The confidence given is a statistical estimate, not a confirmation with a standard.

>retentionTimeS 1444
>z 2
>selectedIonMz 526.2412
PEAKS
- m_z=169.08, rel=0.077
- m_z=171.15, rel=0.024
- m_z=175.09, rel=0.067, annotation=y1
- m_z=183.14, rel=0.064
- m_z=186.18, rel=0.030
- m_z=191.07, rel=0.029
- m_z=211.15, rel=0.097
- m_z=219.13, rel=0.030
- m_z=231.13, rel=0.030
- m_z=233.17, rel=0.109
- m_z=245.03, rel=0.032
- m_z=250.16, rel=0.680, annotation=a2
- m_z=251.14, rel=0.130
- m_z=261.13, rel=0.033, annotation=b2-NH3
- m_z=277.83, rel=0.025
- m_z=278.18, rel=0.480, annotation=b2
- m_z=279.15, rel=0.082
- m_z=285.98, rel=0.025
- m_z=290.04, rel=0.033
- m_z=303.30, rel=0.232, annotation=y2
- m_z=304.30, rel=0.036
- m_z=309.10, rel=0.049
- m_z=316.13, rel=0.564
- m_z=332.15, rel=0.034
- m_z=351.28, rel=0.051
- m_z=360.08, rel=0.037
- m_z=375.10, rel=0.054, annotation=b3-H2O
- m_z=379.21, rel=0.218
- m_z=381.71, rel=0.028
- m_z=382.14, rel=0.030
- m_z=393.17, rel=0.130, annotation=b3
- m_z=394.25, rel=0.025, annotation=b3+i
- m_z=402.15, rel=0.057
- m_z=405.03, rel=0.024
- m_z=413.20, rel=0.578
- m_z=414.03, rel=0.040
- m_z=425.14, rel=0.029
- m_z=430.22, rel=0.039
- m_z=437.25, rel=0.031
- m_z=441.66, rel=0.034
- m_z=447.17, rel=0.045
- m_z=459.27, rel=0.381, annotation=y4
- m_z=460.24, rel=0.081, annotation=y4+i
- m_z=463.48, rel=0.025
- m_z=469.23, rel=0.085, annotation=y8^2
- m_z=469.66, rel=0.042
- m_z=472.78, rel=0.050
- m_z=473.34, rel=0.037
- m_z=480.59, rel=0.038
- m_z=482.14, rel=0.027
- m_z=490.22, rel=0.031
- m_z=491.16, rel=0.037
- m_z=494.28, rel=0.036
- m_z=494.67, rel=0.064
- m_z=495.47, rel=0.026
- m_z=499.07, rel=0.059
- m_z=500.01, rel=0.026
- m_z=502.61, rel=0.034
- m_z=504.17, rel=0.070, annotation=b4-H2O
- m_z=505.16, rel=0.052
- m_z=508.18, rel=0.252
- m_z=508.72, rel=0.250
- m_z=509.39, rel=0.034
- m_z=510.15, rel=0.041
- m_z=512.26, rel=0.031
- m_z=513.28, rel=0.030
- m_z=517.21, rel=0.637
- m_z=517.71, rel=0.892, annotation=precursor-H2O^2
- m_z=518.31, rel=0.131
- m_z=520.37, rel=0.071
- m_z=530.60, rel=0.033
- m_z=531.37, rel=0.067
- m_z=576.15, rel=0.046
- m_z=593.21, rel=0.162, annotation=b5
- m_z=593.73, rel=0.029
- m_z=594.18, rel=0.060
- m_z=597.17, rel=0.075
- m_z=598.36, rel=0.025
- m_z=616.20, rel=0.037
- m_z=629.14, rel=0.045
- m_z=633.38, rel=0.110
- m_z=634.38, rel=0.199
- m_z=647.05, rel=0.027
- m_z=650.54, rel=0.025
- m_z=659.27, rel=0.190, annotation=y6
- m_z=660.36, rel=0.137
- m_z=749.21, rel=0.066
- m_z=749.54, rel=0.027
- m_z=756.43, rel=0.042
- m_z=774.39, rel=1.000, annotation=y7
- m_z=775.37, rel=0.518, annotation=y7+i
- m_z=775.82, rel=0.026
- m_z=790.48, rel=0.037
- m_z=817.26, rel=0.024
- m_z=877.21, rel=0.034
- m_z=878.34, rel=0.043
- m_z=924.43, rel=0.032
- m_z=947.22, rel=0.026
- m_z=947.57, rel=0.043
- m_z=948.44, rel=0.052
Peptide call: NYDEAGVQR, 0.99
Molecular formula: C43H66N14O17 | Mass error: -4.9 ppm | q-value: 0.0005 | Source protein: COP9 signalosome complex subunit 2 (AB1Y20_011105, A0AB34ILM0) | Residues: 282-290 | Protein's organism: Prymnesium parvum | Measured neutral mass: 1050.468 Da

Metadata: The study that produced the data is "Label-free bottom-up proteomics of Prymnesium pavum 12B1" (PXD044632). The sample was sourced from Prymnesium parvum. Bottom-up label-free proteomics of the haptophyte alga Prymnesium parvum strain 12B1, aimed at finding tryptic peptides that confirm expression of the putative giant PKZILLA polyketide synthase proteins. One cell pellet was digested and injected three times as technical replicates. Sample details: strain: 12B1; material: lyophilized cell pellet; extract: tryptic peptides (urea/SDS lysate). Protein digestion was performed with trypsin. The spectra come from Orbitrap Fusion, and fragmentation was by CID. Fragments were measured at unit resolution, so match them within 0.5 m/z.